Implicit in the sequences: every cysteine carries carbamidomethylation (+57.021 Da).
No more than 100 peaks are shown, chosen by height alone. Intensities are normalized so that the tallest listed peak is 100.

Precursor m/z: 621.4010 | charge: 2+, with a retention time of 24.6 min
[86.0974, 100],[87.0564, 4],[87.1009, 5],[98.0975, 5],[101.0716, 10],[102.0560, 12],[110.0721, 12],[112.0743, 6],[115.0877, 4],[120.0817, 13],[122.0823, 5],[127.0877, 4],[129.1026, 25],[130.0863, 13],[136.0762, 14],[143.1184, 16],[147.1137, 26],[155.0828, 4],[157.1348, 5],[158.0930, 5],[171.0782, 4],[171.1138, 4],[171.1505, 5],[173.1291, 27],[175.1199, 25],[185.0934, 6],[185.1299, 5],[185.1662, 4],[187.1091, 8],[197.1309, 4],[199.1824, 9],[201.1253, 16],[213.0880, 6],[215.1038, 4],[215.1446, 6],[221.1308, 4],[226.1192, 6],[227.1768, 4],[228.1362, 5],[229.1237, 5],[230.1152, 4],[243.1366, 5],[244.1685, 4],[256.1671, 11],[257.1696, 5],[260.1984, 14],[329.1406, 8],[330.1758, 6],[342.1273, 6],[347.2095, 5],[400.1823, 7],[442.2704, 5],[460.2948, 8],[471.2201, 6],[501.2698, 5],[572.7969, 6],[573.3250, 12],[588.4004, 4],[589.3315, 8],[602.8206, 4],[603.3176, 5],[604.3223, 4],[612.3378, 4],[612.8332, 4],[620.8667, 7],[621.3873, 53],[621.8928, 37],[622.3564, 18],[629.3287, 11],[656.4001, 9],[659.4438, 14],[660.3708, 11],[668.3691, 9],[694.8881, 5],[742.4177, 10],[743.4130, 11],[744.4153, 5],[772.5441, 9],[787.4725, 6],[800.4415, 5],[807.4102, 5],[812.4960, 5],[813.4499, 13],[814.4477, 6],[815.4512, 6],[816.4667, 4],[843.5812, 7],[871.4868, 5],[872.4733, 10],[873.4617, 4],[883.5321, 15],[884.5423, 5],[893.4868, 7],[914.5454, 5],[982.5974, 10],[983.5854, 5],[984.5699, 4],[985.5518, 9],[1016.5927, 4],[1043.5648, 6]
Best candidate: LAK[+28.0313]LSDGVAVLK (85%)
Molecular formula: C57H104N14O16
Precursor error: +9.6 ppm
Explained intensity: 26%
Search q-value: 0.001
Protein match: 60 kDa heat shock protein, mitochondrial (HSPD1, P10809)
Observed mass: 1240.787 Da
Order taken from the database: L1-A2, K3-D6, G7-V8
Peak annotations: y1 (147.1137) | y2 (260.1984) | b2 (185.1299) | b6 (656.4001) | b8 (812.4960) | b9 (883.5321) | b9++ (442.2704) | b10 (982.5974) | y1-H2O (129.1026) | y1-NH3 (130.0863) | a2 (157.1348) | internal GVA (228.1362) | imm(L/I) (86.0974) | imm(L/I) M+1 (87.1009) | b9 M+1 (884.5423)

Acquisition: The sample is from Homo sapiens. Sample conditions: material: kidney biopsy, formalin-fixed paraffin-embedded; clinical group: focal segmental glomerulosclerosis (children). Enzymatic digestion was performed using trypsin. Setup: Q Exactive HF, HCD.